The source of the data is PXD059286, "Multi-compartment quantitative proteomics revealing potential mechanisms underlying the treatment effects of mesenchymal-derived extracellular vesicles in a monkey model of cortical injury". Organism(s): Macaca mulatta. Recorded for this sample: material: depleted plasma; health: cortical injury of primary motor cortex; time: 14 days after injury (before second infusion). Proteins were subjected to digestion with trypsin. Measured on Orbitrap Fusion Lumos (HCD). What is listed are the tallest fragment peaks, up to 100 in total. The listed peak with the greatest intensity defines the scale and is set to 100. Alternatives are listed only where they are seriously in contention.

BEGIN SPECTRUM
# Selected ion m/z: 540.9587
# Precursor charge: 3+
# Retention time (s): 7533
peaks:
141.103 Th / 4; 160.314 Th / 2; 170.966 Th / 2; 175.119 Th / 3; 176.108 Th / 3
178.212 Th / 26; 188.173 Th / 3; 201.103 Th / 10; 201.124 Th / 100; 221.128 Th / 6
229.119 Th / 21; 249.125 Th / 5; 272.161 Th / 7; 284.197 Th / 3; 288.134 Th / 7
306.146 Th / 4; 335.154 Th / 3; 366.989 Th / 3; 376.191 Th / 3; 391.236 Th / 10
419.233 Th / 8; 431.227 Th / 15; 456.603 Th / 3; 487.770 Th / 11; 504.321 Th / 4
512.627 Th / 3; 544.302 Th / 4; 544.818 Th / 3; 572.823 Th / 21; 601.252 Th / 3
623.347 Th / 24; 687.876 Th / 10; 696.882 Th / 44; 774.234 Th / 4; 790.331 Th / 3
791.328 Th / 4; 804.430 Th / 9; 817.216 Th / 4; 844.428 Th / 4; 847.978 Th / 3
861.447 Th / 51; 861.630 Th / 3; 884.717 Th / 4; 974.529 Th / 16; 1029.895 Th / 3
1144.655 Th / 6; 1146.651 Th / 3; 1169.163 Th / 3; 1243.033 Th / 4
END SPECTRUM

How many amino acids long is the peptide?
Residues: 14.

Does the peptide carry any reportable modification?
Yes. On the peptide: carbamidomethylation on C13.

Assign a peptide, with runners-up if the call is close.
{"DIFTGLIGPMKIC(cam)R": "99%"}

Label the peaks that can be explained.
y1 (175.119), a2 (201.124), FT-CO internal (221.128), b2 (229.119), FT internal (249.125), TGL internal (272.161), GLI internal (284.197), FTG-H2O internal (288.134), FTG internal (306.146), y2 (335.154), b3 (376.191), IFTG internal (419.233), y7^2 (431.227), y8^2 (487.770), y10^2 (572.823), y11^2 (623.347), y12-H2O^2 (687.876), y12^2 (696.882), y6 (804.430), y7-NH3 (844.428), y7 (861.447), y8 (974.529)